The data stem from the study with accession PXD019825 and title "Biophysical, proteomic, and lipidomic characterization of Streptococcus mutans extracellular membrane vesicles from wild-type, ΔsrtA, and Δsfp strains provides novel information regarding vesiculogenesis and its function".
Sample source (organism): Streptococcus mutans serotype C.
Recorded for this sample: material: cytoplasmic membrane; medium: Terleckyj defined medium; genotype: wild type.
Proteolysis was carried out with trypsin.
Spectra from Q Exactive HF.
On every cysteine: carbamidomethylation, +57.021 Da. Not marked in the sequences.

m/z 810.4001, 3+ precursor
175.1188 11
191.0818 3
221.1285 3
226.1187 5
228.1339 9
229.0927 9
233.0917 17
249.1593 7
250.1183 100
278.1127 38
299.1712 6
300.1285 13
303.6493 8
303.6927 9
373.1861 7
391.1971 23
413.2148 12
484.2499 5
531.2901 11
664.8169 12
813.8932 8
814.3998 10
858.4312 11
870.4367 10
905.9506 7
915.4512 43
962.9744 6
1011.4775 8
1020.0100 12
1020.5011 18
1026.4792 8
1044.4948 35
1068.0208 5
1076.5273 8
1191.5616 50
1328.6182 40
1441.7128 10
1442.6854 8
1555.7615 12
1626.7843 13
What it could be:
#1 NYINNALANLHFEGPTEVQER (confidence 0.99)
Mods: none
Chemical formula: C106H161N31O35
Share of listed intensity explained: 87%
Backbone bonds with an ion: 15 of 20
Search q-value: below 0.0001
Protein's organism: Streptococcus mutans
Neutral mass: 2428.178 Da
Ions assigned: 175.1188: y1 | 228.1339: IN internal | 229.0927: NN internal | 250.1183: a2 | 278.1127: b2 | 299.1712: NAL internal | 300.1285: NNA internal | 373.1861: b3-H2O | 391.1971: b3 | 413.2148: INNA internal | 531.2901: y4 | 664.8169: y11^2 | 813.8932: y14^2 | 814.3998: y14^2 iso1 | 858.4312: y7 | 870.4367: y15^2 | 905.9506: y16^2 | 915.4512: y8 | 962.9744: y17^2 | 1011.4775: y18-NH3^2 | 1020.0100: y18^2 | 1026.4792: y9-H2O | 1044.4948: y9 | 1068.0208: y19-NH3^2 | 1076.5273: y19^2 | 1191.5616: y10 | 1328.6182: y11 | 1441.7128: y12 | 1555.7615: y13 | 1626.7843: y14